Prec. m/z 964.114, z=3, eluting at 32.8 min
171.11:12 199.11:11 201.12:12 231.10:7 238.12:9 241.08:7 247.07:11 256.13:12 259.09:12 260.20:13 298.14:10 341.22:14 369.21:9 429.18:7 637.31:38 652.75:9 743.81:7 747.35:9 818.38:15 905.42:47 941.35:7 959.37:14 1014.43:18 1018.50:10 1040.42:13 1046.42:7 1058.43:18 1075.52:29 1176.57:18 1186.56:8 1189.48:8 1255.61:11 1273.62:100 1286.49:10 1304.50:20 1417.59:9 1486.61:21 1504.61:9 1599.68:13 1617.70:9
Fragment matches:
260.20	y2 +LK
747.35	y6
818.38	y7 +A
905.42	y8 +S
1018.50	y9 +I
1075.52	y10 +G
1176.57	y11 +T
1273.62	y12 +P
637.31	y12²⁺
259.09	b2 +EE
959.37	b10
1058.43	b11 +V
1189.48	b12 +M
1304.50	b13 +D
652.75	b13²⁺
1417.59	b14 +I
1504.61	b15 +S
1617.70	b16 +L
1255.61	y12-H2O
241.08	b2-H2O
941.35	b10-H2O
1040.42	b11-H2O
1286.49	b13-H2O
1486.61	b15-H2O
743.81	b15-H2O²⁺
1599.68	b16-H2O
231.10	a2
171.11	int(AV)
199.11	int(PT)
201.12	int(IS)
238.12	int(PTG-H2O)
247.07	int(MD)
256.13	int(PTG)
369.21	int(LPTG)
Peptide: EESSSGSSHAVMDISLPTGISANEEDLK [confident]
Modifications: none
Molecular formula: C118H192N32O50S
Calculated monoisotopic mass: 2889.3186 Da
Intensity explained: 90%
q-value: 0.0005
Source protein: Complement C5 (C5, P01031)
Residues: 1413-1440
Observed mass: 2889.320 Da
Stretches of unproven order: S3-A10, N23-D26, L27-K28

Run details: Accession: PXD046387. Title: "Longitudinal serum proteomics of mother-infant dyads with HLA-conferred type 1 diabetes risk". Sample species: Homo sapiens. Conditions of this sample: material: cord blood serum; clinical group: HLA-conferred type 1 diabetes risk; time: birth. Digestion was done with trypsin. Fragmentation: HCD; instrument: Q Exactive HF.